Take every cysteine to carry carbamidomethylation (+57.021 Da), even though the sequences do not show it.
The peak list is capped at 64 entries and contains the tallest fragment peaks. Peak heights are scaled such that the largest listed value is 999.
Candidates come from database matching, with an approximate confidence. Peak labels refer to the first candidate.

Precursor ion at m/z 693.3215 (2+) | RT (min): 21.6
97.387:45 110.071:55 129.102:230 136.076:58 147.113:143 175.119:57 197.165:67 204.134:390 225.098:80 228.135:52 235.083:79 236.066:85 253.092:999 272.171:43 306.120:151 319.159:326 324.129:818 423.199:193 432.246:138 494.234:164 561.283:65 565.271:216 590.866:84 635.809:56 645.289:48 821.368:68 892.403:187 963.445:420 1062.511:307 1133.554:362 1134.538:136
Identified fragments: [(147.113, "y1 +K"), (204.134, "y2 +G"), (319.159, "y3 +N(+0.98)"), (432.246, "y4 +L"), (561.283, "y5 +E"), (821.368, "y7 +ME"), (892.403, "y8 +A"), (963.445, "y9 +A"), (1062.511, "y10 +V"), (1133.554, "y11 +A"), (635.809, "y12++ +H"), (253.092, "b2 +DH"), (324.129, "b3 +A"), (423.199, "b4 +V"), (494.234, "b5 +A"), (565.271, "b6 +A"), (129.102, "y1-H2O"), (235.083, "b2-H2O"), (306.120, "b3-H2O"), (225.098, "a2"), (110.071, "imm H")]
Likeliest peptide: DHAVAAMEELN(+0.98)GK - 0.99
Formula: C57H92N16O22S | Theoretical neutral mass: 1384.6293 Da | Precursor mass error: -0.6 ppm | Backbone bonds with an ion: 11 of 12 | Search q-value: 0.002 | Neutral mass: 1384.628 Da

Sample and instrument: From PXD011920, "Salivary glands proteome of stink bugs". Sample details: material: salivary glands (mature females); extract: soluble protein, trypsin digest. The digest was prepared with trypsin. Instrument: Q Exactive Plus.